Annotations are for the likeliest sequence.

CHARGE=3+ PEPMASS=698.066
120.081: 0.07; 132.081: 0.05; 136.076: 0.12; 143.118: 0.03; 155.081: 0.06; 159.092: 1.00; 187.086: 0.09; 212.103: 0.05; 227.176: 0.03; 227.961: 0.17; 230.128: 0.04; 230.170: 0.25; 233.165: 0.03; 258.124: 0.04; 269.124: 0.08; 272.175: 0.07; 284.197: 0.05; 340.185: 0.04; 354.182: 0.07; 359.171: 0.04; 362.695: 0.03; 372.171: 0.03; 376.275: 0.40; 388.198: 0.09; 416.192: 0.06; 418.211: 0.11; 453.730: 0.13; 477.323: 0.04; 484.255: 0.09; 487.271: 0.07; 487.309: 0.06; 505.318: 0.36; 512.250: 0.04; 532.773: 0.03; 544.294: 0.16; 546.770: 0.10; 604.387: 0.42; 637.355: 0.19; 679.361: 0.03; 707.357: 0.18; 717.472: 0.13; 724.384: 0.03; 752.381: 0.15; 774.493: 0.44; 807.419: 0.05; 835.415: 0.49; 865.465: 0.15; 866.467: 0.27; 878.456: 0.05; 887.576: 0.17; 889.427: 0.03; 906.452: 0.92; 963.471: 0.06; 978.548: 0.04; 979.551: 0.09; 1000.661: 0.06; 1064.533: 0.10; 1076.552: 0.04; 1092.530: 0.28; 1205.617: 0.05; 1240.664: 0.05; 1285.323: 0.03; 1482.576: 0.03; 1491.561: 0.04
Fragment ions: 376.275 (y1 +K[+229.1629]) | 505.318 (y2 +E) | 604.387 (y3 +V) | 717.472 (y4 +I) | 774.493 (y5 +G) | 887.576 (y6 +I) | 1000.661 (y7 +I) | 487.271 (b2 +[+229.1629]-QE) | 544.294 (b3 +G) | 707.357 (b4 +Y) | 835.415 (b5 +Q) | 906.452 (b6 +A) | 1092.530 (b7 +W) | 1205.617 (b8 +I) | 487.309 (y2-H2O) | 889.427 (b6-NH3) | 679.361 (a4) | 807.419 (a5) | 878.456 (a6) | 1064.533 (a7) | 227.176 (internal-II) | 230.128 (internal-AW-CO) | 258.124 (internal-AW) | 284.197 (internal-IIG) | 136.076 (imm Y) | 159.092 (imm W) | 230.170 (whole tag)
ID: [+229.1629]-QEGYQAWIIGIVEK[+229.1629], 0.99
Molecular formula: C92[13C]8H156N20[15N]2O26 | Source protein: Inactive selenide, water dikinase-like protein (Sps1, O18373) | Species: Drosophila melanogaster | Measured neutral mass: 2091.176 Da | Order not fixed by the main ion series: Q1-E2

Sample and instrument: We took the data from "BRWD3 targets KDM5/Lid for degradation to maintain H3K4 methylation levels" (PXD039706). The sample was obtained from Drosophila melanogaster. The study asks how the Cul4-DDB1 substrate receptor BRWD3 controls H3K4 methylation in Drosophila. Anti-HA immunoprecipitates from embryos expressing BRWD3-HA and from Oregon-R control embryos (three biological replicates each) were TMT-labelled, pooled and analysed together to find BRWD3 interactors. Recorded for this sample: material: embryos; time: 18-24 h after egg laying; extract: anti-HA immunoprecipitation; mixed conditions: BRWD3-HA IP and Oregon-R control IP, 3 replicates each. Enzyme: trypsin. The measurements used Orbitrap Fusion as the mass spectrometer and HCD for fragmentation.